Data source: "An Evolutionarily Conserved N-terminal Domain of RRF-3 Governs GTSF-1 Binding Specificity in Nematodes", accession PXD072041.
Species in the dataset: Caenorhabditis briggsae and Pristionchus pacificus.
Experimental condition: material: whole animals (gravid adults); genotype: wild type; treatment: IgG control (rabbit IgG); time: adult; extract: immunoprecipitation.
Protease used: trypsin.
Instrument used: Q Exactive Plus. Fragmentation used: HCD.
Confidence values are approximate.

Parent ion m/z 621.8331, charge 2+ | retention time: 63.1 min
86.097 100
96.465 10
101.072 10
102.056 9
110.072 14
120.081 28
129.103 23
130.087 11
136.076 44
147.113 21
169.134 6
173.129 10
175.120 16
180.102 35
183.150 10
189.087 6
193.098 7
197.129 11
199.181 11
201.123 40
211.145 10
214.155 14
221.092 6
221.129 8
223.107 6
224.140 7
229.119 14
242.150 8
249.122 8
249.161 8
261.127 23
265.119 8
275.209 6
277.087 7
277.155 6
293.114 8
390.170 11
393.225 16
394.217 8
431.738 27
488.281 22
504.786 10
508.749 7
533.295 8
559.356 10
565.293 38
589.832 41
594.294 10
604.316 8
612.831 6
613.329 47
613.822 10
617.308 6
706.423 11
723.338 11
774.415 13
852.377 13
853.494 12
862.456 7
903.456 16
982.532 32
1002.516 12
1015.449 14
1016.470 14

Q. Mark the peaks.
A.
147.113 y1
275.209 y2
559.356 y5
706.423 y6
853.494 y7
982.532 y8
565.293 y9^2+
261.127 b2
390.170 b3
129.103 y1-H2O
130.087 y1-NH3
197.129 b2-CH4SO
589.832 precursor-CH4SO^2+
612.831 precursor-H2O^2+
86.097 imm(L/I)
102.056 imm(E)
120.081 imm(F)

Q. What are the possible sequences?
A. {"IM[+15.9949]EFFGLNKK": "99%"}

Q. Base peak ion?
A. m/z 86.097 corresponds to imm(L/I), i.e. the immonium ion of leucine or isoleucine.

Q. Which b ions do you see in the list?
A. b2 and b3.

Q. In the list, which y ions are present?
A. y1, y2, y5, y6, y7, y8 and y9.